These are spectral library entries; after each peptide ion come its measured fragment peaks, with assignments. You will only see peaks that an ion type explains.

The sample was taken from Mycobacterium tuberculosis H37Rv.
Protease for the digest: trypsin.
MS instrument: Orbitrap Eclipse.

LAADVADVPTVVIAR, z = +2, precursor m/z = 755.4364
1) 157.133=264 <a2>
2) 175.119=538 <y1>
3) 185.129=310 <b2>
4) 258.110=188 <AAD internal>
5) 286.142=278 <ADV internal>
6) 357.177=176 <AADV internal>
7) 371.195=288 <b4>
8) 656.321=185 <b7>
9) 854.549=626 <y8>
10) 935.491=317 <b10-H2O>
11) 969.575=617 <y9>
12) 1040.612=999 <y10>
13) 1139.680=277 <y11>
14) 1254.703=208 <y12>
Confidence in the match: confident

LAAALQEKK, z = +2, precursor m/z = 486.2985
1) 129.102=364 <y1-H2O>
2) 130.086=161 <y1-NH3>
3) 147.112=241 <y1>
4) 157.134=727 <a2>
5) 185.129=480 <b2>
6) 256.166=178 <b3>
7) 275.210=160 <y2>
8) 394.237=187 <y7^2+>
9) 429.756=258 <y8^2+>
10) 532.309=142 <y4>
11) 645.393=275 <y5>
12) 716.426=344 <y6>
13) 787.466=999 <y7>
14) 858.500=609 <y8>
Confidence in the match: confident

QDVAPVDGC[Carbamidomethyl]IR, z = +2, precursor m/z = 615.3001
1) 158.092=120 <y1-NH3>
2) 175.119=917 <y1>
3) 226.083=190 <b2-H2O>
4) 244.093=229 <b2>
5) 326.136=146 <b3-NH3>
6) 343.163=198 <b3>
7) 408.705=123 <y7^2+>
8) 431.215=262 <y3-NH3>
9) 505.257=252 <y4>
10) 592.306=162 <b6-H2O>
11) 606.305=152 <parent-H2O^2+>
12) 707.333=261 <b7-H2O>
13) 816.406=999 <y7>
14) 887.438=322 <y8>
15) 986.507=149 <y9>
Confidence in the match: confident